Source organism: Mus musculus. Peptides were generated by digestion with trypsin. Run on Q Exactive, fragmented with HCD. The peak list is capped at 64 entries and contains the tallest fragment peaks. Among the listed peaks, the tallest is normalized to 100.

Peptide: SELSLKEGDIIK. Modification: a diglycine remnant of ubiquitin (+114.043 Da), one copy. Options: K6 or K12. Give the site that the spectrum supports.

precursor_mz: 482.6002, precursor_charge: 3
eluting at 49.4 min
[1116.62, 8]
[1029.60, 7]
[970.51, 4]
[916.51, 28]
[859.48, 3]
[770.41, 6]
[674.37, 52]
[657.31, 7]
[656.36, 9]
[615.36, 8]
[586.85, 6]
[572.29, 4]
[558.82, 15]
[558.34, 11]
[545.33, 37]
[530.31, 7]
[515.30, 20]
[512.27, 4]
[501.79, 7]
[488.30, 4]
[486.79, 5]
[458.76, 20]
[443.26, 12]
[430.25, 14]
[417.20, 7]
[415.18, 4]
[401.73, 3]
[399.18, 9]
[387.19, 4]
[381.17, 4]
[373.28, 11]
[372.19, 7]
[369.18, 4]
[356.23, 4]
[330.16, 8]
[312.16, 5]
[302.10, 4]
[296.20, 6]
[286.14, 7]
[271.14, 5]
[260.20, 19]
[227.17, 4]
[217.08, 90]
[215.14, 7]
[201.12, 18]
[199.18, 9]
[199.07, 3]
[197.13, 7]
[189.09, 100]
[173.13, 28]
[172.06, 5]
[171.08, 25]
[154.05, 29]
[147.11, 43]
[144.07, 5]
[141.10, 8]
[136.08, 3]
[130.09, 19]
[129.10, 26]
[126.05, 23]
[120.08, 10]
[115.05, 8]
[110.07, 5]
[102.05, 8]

K6 accounts for y1 at 147.11, y5 at 545.33 and y6 at 674.37, which K12 cannot do. With the modification at K6, the peptide reads SELSLK[GG]EGDIIK.

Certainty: very high, 99%
What each peak is: 102.05 [imm. E], 129.10 [y1-H2O], 130.09 [y1-NH3], 147.11 [y1], 173.13 [internal-LS-CO], 189.09 [a2], 199.07 [b2-H2O], 199.18 [internal-II-CO], 201.12 [internal-LS], 217.08 [b2], 227.17 [internal-II], 260.20 [y2], 286.14 [internal-GDI], 302.10 [internal-EGD], 312.16 [b3-H2O], 330.16 [b3], 356.23 [internal-LK[GG]], 372.19 [internal-K[GG]E], 373.28 [y3], 399.18 [b4-H2O], 415.18 [internal-EGDI], 417.20 [b4], 443.26 [internal-SLK[GG]], 458.76 [y7^2+], 488.30 [y4], 512.27 [b5-H2O], 515.30 [y8^2+], 545.33 [y5], 558.82 [y9^2+], 615.36 [y10^2+], 656.36 [y6-H2O], 674.37 [y6], 916.51 [y7], 1029.60 [y8], 1116.62 [y9]